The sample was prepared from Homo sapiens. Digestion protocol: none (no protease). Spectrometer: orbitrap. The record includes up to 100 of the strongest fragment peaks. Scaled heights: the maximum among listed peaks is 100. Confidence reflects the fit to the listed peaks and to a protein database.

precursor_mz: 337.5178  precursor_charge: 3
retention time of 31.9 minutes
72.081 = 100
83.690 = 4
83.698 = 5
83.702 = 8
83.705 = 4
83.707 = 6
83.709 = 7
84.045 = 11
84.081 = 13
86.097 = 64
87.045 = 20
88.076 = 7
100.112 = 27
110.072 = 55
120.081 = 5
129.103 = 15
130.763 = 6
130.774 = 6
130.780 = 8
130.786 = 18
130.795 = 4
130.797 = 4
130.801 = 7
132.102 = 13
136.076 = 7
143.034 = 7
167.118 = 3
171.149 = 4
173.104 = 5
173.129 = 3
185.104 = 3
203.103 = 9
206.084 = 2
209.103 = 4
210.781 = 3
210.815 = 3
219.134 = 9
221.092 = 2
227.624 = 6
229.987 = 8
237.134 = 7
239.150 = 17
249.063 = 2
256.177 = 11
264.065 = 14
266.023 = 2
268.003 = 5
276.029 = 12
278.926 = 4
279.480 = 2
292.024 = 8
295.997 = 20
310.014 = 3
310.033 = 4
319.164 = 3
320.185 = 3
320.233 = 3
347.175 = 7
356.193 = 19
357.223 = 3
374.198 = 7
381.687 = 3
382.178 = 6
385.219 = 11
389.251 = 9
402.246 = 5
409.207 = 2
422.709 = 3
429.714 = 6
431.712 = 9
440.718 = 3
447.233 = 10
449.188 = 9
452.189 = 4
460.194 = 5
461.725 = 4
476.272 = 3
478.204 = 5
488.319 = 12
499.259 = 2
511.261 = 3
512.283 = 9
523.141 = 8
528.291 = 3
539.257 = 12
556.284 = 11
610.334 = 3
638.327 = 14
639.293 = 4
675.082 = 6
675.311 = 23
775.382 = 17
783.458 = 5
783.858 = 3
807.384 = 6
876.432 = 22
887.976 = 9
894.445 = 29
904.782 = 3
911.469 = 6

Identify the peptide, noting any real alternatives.
1) VRENGVHSL 0.99

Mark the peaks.
immonium V: 72.081
immonium L/I: 86.097
immonium H: 110.072
y8-NH3: 894.445
y3: 356.193
b7-NH3: 775.382
b2-NH3: 239.150
b6-NH3: 638.327
y1: 132.102
b5-NH3: 539.257
b3: 385.219
immonium E-H2O: 84.045
b2: 256.177
b5: 556.284
y8-H2O++: 447.233
y5: 512.283
y2: 219.134
b8-NH3++: 431.712
VH internal: 237.134
y8: 911.469
b2-NH3++: 120.081
a5: 528.291
a3: 357.223
b4: 499.259